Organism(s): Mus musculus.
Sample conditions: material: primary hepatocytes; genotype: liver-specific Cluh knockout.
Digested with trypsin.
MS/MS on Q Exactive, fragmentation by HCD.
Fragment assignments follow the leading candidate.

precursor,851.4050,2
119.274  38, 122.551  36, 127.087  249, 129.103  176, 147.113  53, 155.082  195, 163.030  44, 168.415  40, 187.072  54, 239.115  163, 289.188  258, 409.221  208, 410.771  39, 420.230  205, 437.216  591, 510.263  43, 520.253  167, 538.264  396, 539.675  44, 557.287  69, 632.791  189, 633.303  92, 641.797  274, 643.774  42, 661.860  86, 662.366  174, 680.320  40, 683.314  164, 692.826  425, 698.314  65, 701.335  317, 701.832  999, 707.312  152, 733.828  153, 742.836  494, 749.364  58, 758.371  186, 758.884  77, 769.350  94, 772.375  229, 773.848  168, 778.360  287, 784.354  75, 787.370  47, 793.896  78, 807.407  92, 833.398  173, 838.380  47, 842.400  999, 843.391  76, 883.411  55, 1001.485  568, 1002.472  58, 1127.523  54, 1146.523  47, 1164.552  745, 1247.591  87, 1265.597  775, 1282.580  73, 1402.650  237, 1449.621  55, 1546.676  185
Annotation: y1 at 147.11 | y3 at 289.19 | y4 at 420.23 | y5 at 557.29 | y8 at 772.38 | y11 at 1164.55 | y12 at 1265.60 | y12 2+ at 633.30 | y13 at 1402.65 | y13 2+ at 701.83 | y14 2+ at 758.37 | y15 2+ at 793.90 | b2 at 187.07 | b4 at 437.22 | b5 at 538.26 | b6 at 701.34 | b9 at 1001.49 | b12 at 1282.58 | b12 2+ at 641.80 | b13 2+ at 707.31 | b14 2+ at 742.84 | b15 2+ at 778.36 | y1-H2O at 129.10 | y9-NH3 at 883.41 | y11-H2O at 1146.52 | y12-H2O at 1247.59 | y13-H2O 2+ at 692.83 | y14-H2O 2+ at 749.36 | b5-H2O at 520.25 | b6-H2O at 683.31 | b7-H2O at 784.35 | b11-H2O at 1127.52 | b12-H2O 2+ at 632.79 | b13-H2O 2+ at 698.31 | b14-H2O 2+ at 733.83 | b15-H2O 2+ at 769.35 | a4 at 409.22 | precursor-H2O 2+ at 842.40 | internal HT at 239.12
Putative peptide: N[+0.9840]AIHTYTQAGSHMAAK - 0.99
Modifications: deamidation on N1
Formula: C72H112N22O24S
Protein: Catalase (Cat, P24270)
Taxon: Mus musculus
Observed mass: 1700.795 Da
Residues whose order the peaks leave open: T7-Q8, G10-S11